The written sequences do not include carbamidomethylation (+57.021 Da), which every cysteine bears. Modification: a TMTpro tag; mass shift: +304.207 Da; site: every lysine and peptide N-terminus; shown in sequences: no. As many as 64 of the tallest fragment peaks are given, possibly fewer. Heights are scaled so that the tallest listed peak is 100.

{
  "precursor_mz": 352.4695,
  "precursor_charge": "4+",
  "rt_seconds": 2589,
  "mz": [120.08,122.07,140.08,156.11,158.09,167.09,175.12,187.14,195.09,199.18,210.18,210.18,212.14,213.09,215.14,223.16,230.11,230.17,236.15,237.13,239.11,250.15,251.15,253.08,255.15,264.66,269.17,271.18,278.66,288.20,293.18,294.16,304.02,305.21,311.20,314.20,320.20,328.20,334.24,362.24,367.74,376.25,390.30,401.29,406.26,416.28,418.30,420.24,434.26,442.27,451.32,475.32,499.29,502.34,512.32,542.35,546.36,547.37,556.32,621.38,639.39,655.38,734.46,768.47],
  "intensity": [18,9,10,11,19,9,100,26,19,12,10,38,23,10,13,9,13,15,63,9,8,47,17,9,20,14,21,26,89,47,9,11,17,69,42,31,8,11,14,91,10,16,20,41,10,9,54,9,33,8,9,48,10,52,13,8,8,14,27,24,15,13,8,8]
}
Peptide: GHGVLHTLIR
How sure: secure, 99%
Elemental formula: C57[13C]7H108N18[15N]2O15
Intensity explained: 59%
Backbone bonds with an ion: 9 of 9
Protein: DDB1- and CUL4-associated factor 11 (Dcaf11, Q5M9G8)
Protein's organism: Rattus norvegicus
Explained peaks: 158.09 y1-NH3, 167.09 int(HG-CO), 175.12 y1, 187.14 int(TL-CO), 195.09 int(HG), 215.14 int(TL), 223.16 int(LH-CO), 239.11 int(HT), 250.15 b2++, 251.15 int(LH), 271.18 y2-NH3, 278.66 b3++, 288.20 y2, 294.16 int(HGV), 305.21 cleaved tag, 311.20 y5-H2O++, 320.20 y5++, 328.20 b4++, 334.24 a1, 362.24 b1, 367.74 y6-H2O++, 401.29 y3, 499.29 b2, 502.34 y4, 556.32 b3, 621.38 y5-H2O, 639.39 y5, 655.38 b4, 734.46 y6-H2O, 768.47 b5

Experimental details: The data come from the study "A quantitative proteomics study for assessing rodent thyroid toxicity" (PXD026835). The sample was obtained from Rattus norvegicus. Sample conditions: strain: Wistar (RjHan:WI), male; material: liver; fraction: 1. The protease here was trypsin. The instrument was Q Exactive HF, and the fragmentation method was HCD.